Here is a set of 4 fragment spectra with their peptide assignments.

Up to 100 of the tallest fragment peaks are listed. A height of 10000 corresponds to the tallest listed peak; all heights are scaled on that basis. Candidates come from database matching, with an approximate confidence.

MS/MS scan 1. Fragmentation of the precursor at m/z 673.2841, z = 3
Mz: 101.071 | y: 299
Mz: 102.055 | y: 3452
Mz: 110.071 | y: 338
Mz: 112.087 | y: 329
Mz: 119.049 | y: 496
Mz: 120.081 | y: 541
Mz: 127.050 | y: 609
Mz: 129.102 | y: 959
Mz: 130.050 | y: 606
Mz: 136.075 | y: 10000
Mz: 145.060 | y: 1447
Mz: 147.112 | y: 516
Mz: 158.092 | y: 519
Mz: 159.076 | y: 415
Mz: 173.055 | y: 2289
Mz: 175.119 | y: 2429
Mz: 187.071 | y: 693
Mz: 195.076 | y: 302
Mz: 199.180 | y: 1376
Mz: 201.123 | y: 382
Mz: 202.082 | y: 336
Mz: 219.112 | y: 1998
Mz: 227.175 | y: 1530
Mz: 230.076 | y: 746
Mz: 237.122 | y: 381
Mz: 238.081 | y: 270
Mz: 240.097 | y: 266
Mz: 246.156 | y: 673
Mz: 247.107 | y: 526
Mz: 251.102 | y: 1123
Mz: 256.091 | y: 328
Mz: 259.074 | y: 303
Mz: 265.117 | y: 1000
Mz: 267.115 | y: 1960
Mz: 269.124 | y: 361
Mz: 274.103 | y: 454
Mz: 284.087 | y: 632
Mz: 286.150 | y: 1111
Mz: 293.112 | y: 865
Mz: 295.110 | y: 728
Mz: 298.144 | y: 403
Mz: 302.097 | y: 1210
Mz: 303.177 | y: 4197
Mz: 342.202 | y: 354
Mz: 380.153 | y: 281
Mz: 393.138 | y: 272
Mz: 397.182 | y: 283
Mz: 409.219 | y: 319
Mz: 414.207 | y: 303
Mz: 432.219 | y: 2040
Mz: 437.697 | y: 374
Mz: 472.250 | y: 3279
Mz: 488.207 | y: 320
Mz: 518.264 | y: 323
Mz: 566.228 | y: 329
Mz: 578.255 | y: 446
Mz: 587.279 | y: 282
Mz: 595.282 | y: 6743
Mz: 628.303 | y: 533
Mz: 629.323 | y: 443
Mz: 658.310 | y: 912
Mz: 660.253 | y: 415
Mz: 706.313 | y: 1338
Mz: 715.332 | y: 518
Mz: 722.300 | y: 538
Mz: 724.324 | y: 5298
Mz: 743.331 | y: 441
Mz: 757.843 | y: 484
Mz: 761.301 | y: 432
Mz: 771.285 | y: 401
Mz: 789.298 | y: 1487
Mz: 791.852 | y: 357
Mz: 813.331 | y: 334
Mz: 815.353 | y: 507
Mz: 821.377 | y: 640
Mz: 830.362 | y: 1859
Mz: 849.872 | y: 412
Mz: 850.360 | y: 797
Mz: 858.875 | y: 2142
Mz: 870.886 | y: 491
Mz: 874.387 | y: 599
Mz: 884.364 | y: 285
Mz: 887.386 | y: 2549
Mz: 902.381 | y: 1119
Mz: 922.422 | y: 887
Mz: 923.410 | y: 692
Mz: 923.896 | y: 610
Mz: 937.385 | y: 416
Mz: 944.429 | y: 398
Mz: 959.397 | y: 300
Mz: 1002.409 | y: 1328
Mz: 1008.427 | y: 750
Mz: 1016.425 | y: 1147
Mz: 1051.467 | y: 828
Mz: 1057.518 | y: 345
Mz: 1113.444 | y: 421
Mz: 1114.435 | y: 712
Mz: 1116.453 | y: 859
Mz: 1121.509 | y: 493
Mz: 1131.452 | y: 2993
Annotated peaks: 175.12 is y1 +R, 303.18 is y2 +Q, 432.22 is y3 +E, 595.28 is y4 +Y, 298.14 is y4++, 724.32 is y5 +E, 887.39 is y6 +Y, 1002.41 is y7 +D, 1116.45 is y8 +N, 757.84 is y11++ +REL, 815.35 is y12++ +D, 858.88 is y13++ +S, 173.06 is b2 +DG, 302.10 is b3 +E, 660.25 is b6 +SDR, 789.30 is b7 +E, 902.38 is b8 +L, 1016.43 is b9 +N, 1131.45 is b10 +D, 566.23 is b10++, 158.09 is y1-NH3, 286.15 is y2-NH3, 414.21 is y3-H2O, 578.26 is y4-NH3, 706.31 is y5-H2O, 849.87 is y13-H2O++, 850.36 is y13-NH3++, 284.09 is b3-H2O, 771.29 is b7-H2O, 884.36 is b8-H2O, 1113.44 is b10-H2O, 1114.44 is b10-NH3, 145.06 is a2, 274.10 is a3, 761.30 is a7, 874.39 is a8, 159.08 is int(GE-CO), 187.07 is int(GE), 202.08 is int(ND-CO), 230.08 is int(ND), 265.12 is int(YE-CO), 293.11 is int(YE), 393.14 is int(NDY), 488.21 is int(ESDR), 101.07 is imm(Q), 102.06 is imm(E), 112.09 is imm(R-NH3), 136.08 is imm(Y)
Rank 1: DGESDRELNDYEYEQR, confident

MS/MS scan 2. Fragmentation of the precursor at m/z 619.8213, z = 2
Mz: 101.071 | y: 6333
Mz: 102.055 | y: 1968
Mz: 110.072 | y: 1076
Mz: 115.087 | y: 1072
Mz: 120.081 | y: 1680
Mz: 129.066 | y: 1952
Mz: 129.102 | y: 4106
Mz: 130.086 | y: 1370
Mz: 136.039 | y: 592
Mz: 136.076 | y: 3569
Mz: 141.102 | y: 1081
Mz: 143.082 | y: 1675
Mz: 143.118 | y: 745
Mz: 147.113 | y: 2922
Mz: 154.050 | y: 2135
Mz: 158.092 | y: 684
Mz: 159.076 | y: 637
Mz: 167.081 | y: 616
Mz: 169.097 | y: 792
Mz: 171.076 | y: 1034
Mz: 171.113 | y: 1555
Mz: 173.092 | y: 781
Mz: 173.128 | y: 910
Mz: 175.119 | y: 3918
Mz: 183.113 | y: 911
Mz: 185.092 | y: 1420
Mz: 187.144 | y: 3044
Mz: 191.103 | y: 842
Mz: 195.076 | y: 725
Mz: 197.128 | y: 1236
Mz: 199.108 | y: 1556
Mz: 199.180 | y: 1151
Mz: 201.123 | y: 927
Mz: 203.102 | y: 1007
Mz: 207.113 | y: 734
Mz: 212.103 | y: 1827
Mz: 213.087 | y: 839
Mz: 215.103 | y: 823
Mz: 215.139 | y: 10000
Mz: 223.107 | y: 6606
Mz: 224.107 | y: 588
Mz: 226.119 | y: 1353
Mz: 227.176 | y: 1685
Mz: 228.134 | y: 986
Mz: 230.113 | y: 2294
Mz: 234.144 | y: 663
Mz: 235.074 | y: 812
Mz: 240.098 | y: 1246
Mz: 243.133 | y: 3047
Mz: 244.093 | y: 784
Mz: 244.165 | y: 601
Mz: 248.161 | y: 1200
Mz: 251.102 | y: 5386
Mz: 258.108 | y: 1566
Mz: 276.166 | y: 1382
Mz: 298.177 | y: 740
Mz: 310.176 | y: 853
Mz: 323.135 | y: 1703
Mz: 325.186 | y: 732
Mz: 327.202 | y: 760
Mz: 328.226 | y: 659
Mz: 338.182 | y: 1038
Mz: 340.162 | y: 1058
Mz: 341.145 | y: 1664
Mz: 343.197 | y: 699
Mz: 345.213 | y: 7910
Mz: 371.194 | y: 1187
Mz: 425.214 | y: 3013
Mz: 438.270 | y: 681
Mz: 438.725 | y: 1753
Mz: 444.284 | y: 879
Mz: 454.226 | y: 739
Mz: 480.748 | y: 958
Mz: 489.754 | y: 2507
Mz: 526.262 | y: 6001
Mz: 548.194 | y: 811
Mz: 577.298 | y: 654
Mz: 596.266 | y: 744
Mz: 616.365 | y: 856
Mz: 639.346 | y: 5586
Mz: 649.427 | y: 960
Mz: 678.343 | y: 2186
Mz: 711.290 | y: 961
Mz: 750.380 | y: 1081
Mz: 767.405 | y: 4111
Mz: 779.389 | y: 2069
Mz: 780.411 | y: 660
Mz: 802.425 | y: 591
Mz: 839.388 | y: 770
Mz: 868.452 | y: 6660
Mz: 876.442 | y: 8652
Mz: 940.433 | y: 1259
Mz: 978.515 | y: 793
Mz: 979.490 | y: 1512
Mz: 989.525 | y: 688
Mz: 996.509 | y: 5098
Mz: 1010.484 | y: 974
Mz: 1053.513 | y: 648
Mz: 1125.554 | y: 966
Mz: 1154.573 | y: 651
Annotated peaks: 175.12 is y1 +R, 338.18 is y2 +Y, 425.21 is y3 +S, 526.26 is y4 +T, 639.35 is y5 +L, 767.41 is y6 +Q, 868.45 is y7 +T, 996.51 is y8 +Q, 1125.55 is y9 +E, 243.13 is b2 +LE, 371.19 is b3 +Q, 158.09 is y1-NH3, 750.38 is y6-NH3, 979.49 is y8-NH3, 489.75 is y8-H2O++, 454.23 is b4-H2O, 215.14 is a2, 343.20 is a3, 101.07 is imm(Q), 102.06 is imm(E), 136.08 is imm(Y)
Rank 1: LEQTQLTSYR, confident

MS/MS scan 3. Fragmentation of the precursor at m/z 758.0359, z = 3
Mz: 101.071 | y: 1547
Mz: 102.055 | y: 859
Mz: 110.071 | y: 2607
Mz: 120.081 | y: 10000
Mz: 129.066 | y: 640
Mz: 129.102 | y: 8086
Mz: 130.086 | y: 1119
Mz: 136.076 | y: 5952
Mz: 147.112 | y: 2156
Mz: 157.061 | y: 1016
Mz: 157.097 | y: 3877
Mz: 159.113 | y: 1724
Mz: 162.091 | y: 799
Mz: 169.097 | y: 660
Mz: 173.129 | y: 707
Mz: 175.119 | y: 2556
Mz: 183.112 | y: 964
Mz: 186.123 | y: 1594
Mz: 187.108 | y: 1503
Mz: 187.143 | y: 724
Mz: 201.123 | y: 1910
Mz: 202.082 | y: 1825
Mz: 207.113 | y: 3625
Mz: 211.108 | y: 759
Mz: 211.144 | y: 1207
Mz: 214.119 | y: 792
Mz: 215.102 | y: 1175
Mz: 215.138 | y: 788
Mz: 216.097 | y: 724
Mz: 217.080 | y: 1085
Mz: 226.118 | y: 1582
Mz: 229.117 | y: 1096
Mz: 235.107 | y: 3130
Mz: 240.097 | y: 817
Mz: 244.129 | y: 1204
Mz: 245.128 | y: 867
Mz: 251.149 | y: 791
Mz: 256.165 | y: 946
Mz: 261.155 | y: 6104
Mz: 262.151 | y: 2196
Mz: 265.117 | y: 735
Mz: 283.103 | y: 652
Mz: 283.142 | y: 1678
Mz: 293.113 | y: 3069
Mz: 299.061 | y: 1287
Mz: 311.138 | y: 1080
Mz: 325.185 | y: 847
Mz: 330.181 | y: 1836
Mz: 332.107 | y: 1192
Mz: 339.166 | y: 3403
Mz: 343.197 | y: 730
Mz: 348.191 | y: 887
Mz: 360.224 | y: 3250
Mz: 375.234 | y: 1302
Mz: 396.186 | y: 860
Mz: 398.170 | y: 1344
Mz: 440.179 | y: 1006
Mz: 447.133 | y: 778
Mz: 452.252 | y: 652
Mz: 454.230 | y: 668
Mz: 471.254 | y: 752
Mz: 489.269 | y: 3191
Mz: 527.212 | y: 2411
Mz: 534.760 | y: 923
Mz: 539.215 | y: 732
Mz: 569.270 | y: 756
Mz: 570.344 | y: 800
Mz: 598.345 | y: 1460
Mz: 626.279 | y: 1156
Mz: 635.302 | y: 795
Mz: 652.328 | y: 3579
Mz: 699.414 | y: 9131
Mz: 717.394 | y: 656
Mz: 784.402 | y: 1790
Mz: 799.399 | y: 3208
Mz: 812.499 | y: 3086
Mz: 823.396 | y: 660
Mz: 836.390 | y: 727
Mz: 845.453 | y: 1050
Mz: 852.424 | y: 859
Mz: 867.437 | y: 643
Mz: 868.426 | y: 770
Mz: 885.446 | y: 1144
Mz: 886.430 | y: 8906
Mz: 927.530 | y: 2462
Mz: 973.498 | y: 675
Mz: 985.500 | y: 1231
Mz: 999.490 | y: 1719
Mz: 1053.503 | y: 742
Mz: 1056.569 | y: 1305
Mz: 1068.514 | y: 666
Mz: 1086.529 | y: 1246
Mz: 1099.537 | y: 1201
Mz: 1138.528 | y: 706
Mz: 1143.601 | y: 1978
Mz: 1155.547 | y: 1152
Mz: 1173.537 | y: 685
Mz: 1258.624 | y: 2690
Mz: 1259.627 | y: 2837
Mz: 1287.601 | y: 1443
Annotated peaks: 147.11 is y1 +K, 261.16 is y2 +N, 360.22 is y3 +V, 489.27 is y4 +E, 652.33 is y5 +Y, 799.40 is y6 +F, 886.43 is y7 +S, 985.50 is y8 +V, 1099.54 is y9 +N, 235.11 is b2 +FS, 348.19 is b3 +I, 784.40 is b7, 885.45 is b8 +T, 999.49 is b9 +N, 1086.53 is b10 +S, 1287.60 is b12 +SN, 129.10 is y1-H2O, 130.09 is y1-NH3, 244.13 is y2-NH3, 343.20 is y3-NH3, 471.25 is y4-H2O, 635.30 is y5-NH3, 868.43 is y7-H2O, 330.18 is b3-H2O, 867.44 is b8-H2O, 1068.51 is b10-H2O, 534.76 is b10-H2O++, 1155.55 is b11-H2O, 207.11 is a2, 159.11 is int(VS-CO), 169.10 is int(VS-H2O), 173.13 is int(SI-CO), 183.11 is int(SI-H2O), 186.12 is int(NV-CO), 187.11 is int(VS), 201.12 is int(SI), 202.08 is int(NS), 211.11 is int(EV-H2O), 214.12 is int(NV), 216.10 is int(TN), 229.12 is int(EV), 251.15 is int(IH), 265.12 is int(YE-CO), 283.14 is int(FY-CO), 293.11 is int(YE), 311.14 is int(FY), 398.17 is int(SFY), 440.18 is int(FYE), 527.21 is int(SFYE), 102.06 is imm(E), 110.07 is imm(H), 120.08 is imm(F), 136.08 is imm(Y)
Rank 1: FSIIHGETNSSNVSFYEVNK, confident

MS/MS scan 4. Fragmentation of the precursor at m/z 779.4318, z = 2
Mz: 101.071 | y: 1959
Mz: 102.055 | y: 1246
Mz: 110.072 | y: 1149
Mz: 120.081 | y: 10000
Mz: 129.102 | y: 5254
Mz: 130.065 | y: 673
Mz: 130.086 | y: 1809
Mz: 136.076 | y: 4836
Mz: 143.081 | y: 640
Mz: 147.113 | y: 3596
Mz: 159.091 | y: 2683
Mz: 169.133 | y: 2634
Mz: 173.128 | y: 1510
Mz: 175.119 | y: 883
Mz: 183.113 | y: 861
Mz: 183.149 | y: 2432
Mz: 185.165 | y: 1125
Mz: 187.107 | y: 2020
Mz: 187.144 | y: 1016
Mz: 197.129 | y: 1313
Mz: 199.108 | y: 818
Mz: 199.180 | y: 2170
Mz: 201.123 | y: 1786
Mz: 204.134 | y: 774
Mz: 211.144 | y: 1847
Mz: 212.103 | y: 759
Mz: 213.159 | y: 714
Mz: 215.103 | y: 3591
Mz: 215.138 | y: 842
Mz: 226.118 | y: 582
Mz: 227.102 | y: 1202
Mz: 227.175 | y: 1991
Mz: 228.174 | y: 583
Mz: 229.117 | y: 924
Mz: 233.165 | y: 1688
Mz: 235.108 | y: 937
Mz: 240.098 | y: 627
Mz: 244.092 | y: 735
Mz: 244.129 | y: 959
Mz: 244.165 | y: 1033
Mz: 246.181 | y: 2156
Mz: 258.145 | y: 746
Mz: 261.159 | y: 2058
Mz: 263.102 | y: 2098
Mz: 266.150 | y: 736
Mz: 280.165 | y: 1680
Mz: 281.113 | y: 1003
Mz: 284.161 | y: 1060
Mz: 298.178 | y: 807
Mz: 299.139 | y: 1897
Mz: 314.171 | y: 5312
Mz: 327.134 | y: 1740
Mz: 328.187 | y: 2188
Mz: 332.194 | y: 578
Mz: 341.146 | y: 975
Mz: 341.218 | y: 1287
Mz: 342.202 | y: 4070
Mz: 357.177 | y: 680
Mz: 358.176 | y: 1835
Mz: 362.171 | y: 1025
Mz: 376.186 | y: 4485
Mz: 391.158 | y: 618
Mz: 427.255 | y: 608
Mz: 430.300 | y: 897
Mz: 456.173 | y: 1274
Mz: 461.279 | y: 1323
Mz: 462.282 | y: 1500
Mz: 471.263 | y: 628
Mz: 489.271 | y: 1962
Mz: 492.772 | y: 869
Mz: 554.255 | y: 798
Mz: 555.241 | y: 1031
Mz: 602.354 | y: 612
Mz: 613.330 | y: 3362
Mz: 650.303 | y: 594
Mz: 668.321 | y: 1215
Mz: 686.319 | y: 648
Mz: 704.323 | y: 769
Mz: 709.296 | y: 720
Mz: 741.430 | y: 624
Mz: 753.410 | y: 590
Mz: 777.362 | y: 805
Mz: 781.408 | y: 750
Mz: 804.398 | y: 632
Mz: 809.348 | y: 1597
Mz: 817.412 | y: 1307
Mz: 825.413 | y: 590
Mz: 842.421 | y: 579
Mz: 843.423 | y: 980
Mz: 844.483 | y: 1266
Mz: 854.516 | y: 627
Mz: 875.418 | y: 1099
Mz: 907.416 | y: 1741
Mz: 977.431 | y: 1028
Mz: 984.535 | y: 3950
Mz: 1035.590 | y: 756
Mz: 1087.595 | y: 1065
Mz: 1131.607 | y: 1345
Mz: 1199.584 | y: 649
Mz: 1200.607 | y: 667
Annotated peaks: 147.11 is y1 +K, 246.18 is y2 +V, 602.35 is y5 +NEI, 844.48 is y7 +EL, 1087.60 is y9 +DK, 358.18 is b3 +(-17.03)-QVF, 471.26 is b4 +L, 843.42 is b7 +DKE, 1199.58 is b10 +LNE, 129.10 is y1-H2O, 130.09 is y1-NH3, 341.15 is b3-NH3, 825.41 is b7-H2O, 183.11 is a2, 101.07 is imm(Q), 102.06 is imm(E), 120.08 is imm(F)
Rank 1: (-17.03)-QVFLDKELNEIVK, fairly confident

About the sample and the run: Species: Drosophila melanogaster. The peptides result from digestion with trypsin. Instrument = Q Exactive; fragmentation = HCD.